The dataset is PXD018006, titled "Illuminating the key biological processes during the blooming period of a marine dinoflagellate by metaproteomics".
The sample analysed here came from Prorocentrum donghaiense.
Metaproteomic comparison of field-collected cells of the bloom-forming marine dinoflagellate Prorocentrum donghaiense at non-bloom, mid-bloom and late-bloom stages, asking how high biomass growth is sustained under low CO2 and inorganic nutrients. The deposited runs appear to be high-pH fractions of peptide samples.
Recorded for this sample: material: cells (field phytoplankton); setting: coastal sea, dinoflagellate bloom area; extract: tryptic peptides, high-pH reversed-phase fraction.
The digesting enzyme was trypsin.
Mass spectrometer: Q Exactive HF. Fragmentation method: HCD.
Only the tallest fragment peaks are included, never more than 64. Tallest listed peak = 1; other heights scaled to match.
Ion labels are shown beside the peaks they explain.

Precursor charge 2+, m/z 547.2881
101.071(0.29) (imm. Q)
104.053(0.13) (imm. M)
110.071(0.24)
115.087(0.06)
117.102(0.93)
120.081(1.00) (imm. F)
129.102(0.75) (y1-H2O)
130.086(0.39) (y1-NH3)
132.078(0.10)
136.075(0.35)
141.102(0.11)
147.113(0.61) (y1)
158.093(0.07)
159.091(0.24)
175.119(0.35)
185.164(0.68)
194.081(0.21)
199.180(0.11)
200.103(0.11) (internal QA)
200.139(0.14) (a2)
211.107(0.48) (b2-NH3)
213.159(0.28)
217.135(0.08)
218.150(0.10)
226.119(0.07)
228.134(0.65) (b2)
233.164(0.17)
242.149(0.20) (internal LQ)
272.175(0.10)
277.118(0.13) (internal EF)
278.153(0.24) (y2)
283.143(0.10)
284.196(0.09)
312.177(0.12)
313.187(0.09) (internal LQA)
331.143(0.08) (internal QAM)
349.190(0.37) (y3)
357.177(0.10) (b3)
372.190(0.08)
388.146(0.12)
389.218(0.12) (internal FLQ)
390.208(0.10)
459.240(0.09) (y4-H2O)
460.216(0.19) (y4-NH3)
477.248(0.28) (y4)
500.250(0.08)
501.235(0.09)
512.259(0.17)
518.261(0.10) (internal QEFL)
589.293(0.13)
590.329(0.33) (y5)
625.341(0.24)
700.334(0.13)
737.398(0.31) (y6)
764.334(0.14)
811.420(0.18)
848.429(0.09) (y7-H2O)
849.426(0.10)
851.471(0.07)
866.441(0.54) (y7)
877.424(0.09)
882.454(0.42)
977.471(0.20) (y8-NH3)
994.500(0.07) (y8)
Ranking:
1) VQEFLQAMK (prob. 99%)
Elemental formula: C49H80N12O14S; Share of listed intensity explained: 55%; Measured neutral mass: 1092.562 Da; Stretches of unproven order: none